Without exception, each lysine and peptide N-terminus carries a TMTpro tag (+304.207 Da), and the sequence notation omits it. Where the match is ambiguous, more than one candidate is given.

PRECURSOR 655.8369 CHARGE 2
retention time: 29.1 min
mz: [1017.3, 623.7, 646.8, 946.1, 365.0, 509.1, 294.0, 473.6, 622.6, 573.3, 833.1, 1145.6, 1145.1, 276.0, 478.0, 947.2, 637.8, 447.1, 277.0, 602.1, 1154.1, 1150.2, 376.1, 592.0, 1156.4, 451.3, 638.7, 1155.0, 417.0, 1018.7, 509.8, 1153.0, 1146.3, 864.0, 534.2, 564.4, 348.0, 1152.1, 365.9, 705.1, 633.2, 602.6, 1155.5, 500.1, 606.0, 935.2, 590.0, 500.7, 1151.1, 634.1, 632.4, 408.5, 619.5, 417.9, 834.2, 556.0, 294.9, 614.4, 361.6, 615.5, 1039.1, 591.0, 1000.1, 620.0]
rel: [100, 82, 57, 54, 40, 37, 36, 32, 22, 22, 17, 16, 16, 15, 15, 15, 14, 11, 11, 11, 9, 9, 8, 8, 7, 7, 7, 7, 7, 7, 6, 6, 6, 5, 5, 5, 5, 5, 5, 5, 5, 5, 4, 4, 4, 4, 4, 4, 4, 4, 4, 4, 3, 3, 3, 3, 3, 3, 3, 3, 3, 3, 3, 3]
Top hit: AASGNQLAQM(+15.99), probability 99%
Mods: oxidation on M10 | Elemental formula: C47[13C]7H92N14[15N]2O19S | Calculated monoisotopic mass: 1309.6621 Da | Explained intensity: 52% | Cleavages seen: 8 of 9 | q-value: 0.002 | Order taken from the database: G4-N5
Explained peaks:
y2 +QM(+15.99): 294.0
y3 +A: 365.0
y4 +L: 478.0
y5 +Q: 606.0
y9: 935.2
b1 +A: 376.1
b2 +A: 447.1
b3 +S: 534.2
b5 +GN: 705.1
b6 +Q: 833.1
b7 +L: 946.1
b8 +A: 1017.3
b9 +Q: 1145.6
y2-H2O: 276.0
b4-H2O: 573.3
precursor-H2O^2: 646.8
y3 13C: 365.9
b6 13C: 834.2
b7 13C: 947.2

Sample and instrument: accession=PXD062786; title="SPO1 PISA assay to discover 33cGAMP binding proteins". The specimen is from Bacillus phage SPO1. The study asks which proteins in Bacillus phage SPO1-infected cell lysate bind the bacterial immune signal 3′3′-cGAMP, as part of discovering the anti-CBASS protein Acb4. Lysates were incubated with buffer, 3′3′-cGAMP or 3′3′-cGG, heated across a temperature gradient, and the soluble proteins were compared by TMT-multiplexed proteome integral solubility alteration (PISA) proteomics. The peptides result from digestion with trypsin. Instrument: Orbitrap Eclipse; fragmentation: CID. Fragment m/z values are accurate only to about 0.5.